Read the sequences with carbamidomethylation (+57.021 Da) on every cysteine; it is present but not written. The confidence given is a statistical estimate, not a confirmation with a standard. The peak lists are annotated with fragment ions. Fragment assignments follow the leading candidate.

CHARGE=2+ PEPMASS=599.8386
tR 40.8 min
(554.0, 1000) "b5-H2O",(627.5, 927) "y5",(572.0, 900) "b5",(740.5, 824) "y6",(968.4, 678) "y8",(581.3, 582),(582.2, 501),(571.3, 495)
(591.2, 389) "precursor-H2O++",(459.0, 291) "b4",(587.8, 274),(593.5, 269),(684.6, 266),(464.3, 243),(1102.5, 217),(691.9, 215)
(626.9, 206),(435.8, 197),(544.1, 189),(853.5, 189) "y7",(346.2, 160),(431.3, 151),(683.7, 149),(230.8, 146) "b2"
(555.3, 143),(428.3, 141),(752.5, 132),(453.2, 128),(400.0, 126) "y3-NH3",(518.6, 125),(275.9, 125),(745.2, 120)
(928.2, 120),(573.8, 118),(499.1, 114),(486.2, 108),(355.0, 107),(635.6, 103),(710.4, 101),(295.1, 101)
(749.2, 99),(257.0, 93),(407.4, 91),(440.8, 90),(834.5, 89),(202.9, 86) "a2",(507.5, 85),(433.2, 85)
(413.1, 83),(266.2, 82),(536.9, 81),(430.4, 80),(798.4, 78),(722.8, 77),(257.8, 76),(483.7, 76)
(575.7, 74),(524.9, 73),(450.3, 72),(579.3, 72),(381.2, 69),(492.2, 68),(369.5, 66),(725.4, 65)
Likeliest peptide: TEDIIPLLER
Reliability: 90%
Elemental formula: C53H91N13O18; Monoisotopic mass: 1197.6605 Da; Cleavages seen: 4 of 9; From protein: Peptidase M16 domain protein (Amuc_0576, B2UPD6); Position in protein: 689-698; Taxon: Akkermansia muciniphila; Measured neutral mass: 1197.663 Da; Stretches of unproven order: T1-E2, P6-R10

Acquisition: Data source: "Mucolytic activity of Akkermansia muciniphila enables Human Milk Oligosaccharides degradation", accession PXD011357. This sample is of Akkermansia muciniphila ATCC BAA-835 origin. Recorded for this sample: strain: Muc T (ATCC BAA-835); material: cells; genotype: wild type; medium: basal medium with 0.5% purified mucin; time: 15 h. The proteins had been digested by trypsin. Recorded with CID fragmentation (instrument: LTQ Orbitrap). Fragment tolerance: 0.5 m/z.